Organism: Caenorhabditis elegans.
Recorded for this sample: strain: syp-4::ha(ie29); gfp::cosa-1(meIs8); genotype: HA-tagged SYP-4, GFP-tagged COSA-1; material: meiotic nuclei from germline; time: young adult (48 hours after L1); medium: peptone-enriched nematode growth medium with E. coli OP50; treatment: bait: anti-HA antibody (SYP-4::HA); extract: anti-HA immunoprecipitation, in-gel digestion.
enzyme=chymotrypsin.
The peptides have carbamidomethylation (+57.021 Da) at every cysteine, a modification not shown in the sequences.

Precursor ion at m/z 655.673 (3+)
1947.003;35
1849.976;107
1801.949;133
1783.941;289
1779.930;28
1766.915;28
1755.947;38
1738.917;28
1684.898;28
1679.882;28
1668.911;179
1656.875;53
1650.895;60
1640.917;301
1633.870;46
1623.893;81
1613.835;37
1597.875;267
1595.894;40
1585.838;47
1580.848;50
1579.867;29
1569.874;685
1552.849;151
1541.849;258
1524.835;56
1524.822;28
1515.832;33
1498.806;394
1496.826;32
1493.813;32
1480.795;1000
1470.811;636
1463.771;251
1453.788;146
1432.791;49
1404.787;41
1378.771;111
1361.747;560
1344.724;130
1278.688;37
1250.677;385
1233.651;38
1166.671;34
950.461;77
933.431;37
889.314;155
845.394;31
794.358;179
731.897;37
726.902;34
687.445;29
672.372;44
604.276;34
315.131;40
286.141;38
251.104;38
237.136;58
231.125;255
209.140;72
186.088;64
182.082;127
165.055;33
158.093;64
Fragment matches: 182.082 (y1); 604.276 (y5); 1579.867 (y13); 1650.895 (y14); 1779.930 (y15); 186.088 (b2); 315.131 (b3); 794.358 (b7); 950.461 (b8); 1233.651 (b11); 1361.747 (b12); 1498.806 (b13); 1597.875 (b14); 1668.911 (b15); 1783.941 (b16); 1633.870 (y14-NH3); 933.431 (b8-NH3); 1344.724 (b12-NH3); 672.372 (b12-H2O²⁺); 1480.795 (b13-H2O); 1580.848 (b14-NH3); 1766.915 (b16-NH3); 158.093 (a2); 1470.811 (a13); 1569.874 (a14); 1640.917 (a15); 1755.947 (a16); 209.140 (int HV-CO); 237.136 (int HV); 286.141 (int VAD)
Ranked matches: {"NAEAHRDRILGKHVADY": "99%"}
Monoisotopic mass: 1963.9977 Da; Intensity explained: 66%; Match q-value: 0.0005; Order taken from the database: N1-A2, H5-D7, I9-G11